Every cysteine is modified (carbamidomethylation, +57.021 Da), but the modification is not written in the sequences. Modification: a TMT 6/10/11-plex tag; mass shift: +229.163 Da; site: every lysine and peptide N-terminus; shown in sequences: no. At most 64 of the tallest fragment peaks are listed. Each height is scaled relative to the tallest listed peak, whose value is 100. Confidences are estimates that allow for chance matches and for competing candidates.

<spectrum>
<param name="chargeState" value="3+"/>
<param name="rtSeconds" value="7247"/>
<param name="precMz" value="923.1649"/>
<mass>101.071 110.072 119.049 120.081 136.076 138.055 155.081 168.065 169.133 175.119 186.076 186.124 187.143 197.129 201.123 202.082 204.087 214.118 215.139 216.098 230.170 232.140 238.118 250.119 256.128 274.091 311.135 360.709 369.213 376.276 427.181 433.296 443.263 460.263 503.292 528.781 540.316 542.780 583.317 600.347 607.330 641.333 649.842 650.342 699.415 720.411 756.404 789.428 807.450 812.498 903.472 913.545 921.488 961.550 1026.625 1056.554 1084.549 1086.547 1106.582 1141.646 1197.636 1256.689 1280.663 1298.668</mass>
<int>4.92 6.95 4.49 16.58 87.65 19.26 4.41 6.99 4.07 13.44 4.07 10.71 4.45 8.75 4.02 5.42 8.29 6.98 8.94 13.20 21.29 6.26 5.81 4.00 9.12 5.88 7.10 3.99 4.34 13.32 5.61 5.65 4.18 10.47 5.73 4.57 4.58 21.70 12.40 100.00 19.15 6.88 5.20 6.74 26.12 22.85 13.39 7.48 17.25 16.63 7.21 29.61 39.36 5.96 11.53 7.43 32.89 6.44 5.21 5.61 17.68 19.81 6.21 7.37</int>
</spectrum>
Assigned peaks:
ion	m/z
y1	175.119
y2	232.140
y5	503.292
y6	600.347
y7	699.415
y8	812.498
y9	913.545
y10	1026.625
y11	1141.646
y12	1256.689
b2	460.263
b3	607.330
b4	720.411
b5	807.450
b6	921.488
b7	1084.549
b8	1197.636
b9	1298.668
y6-17	583.317
b5-18	789.428
b6-18	903.472
b9-18	1280.663
a7	1056.554
int PG	155.081
int VP-28	169.133
int NV-28	186.124
int LT-28	187.143
int VP	197.129
int LS	201.123
int SN	202.082
int NV	214.118
int LT	215.139
int TN	216.098
int PGT-18	238.118
int PGT	256.128
int PGTL	369.213
F immonium	120.081
Y immonium	136.076
whole tag	230.170
Interpretation: TEFLSNYLTNVDDITLVPGTLGR
Match probability: 0.99
Modified residues: only the fixed ones
Error: +3.1 ppm
Explained intensity: 78%
Bonds covered: 18 of 22
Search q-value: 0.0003
Residues whose order the peaks leave open: T1-E2, N10-V11, G19-L21

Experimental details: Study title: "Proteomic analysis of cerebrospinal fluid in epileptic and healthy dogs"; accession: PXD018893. The sample comes from Canis lupus familiaris. CSF proteins (35 µg) reduced, alkylated, acetone-precipitated, trypsin-digested, TMT sixplex labelled with pooled internal standard; nanoLC on 50 cm PepMap C18, 120 min gradient, Q Exactive Plus positive mode DDA Top8 with HCD. The sample: material: cerebrospinal fluid. Digestion was done with trypsin. Mass spectrometer: Q Exactive Plus.